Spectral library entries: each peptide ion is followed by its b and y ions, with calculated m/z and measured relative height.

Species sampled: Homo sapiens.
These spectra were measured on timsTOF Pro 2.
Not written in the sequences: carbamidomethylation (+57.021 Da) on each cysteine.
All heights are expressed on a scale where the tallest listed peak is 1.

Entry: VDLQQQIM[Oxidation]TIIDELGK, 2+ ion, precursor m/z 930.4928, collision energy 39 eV
446.2609 [0.78] = y4
456.2453 [0.84] = b4
561.2878 [0.64] = y5
584.3038 [0.62] = b5
674.3719 [0.66] = y6
712.3624 [0.89] = b6
825.4465 [0.62] = b7
888.5037 [0.60] = y8
972.4819 [0.60] = b8
1035.5391 [0.64] = y9
1073.5295 [0.89] = b9
1186.6136 [0.32] = b10
1276.6818 [1.00] = y11
1404.7402 [0.47] = y12

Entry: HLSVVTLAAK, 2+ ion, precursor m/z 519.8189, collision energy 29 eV
218.1499 [0.15] = y2
251.1503 [0.31] = b2
289.1870 [0.10] = y3
338.1823 [0.29] = b3
402.2711 [0.36] = y4
437.2507 [0.24] = b4
503.3188 [0.24] = y5
536.3191 [0.10] = b5
602.3872 [0.29] = y6
637.3668 [0.40] = b6
701.4556 [0.35] = y7
750.4509 [0.37] = b7
788.4876 [1.00] = y8
821.4880 [0.26] = b8
892.5251 [0.21] = b9
901.5717 [0.64] = y9

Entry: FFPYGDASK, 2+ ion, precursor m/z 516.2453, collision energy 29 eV
305.1819 [0.12] = y3
420.2089 [0.17] = y4
477.2303 [0.12] = y5
612.2817 [0.11] = b5
640.2937 [0.20] = y6
737.3464 [1.00] = y7
884.4149 [0.06] = y8
885.3777 [0.13] = b8

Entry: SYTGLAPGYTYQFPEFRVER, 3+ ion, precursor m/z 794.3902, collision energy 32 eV
522.2559 [0.69] = b5
593.2930 [0.86] = b6
604.3146 [0.58] = y9^2
747.3672 [0.66] = b8
835.4421 [0.55] = y6
846.4125 [0.63] = y13^2
894.9388 [1.00] = y14^2
930.4574 [0.75] = y15^2
986.9995 [0.13] = y16^2
1015.5101 [0.91] = y17^2
1066.0341 [0.76] = y18^2

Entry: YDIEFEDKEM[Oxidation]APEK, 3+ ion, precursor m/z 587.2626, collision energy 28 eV
279.0975 [0.29] = b2
521.2242 [0.31] = b4
591.2807 [0.82] = y5
620.2817 [0.90] = y10^2
684.8030 [0.77] = y11^2
741.3450 [0.90] = y12^2
798.8585 [1.00] = y13^2
963.4452 [0.14] = y8

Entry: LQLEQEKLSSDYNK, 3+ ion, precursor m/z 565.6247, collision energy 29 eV
242.1499 [0.31] = b2
261.1557 [0.07] = y2
355.2340 [0.28] = b3
413.7007 [0.30] = y7^2
424.2191 [0.46] = y3
477.7482 [0.29] = y8^2
484.2766 [0.39] = b4
535.2980 [0.37] = b9^2
539.2460 [0.43] = y4
606.2988 [0.07] = y10^2
612.3351 [0.40] = b5
626.2780 [0.16] = y5
636.3275 [0.26] = b11^2
670.8201 [0.37] = y11^2
713.3101 [0.45] = y6
727.3621 [1.00] = y12^2
741.3777 [0.19] = b6
791.3914 [0.68] = y13^2
826.3941 [0.28] = y7
869.4727 [0.23] = b7
954.4891 [0.05] = y8
1069.5887 [0.15] = b9
1083.5317 [0.21] = y9
1340.6328 [0.12] = y11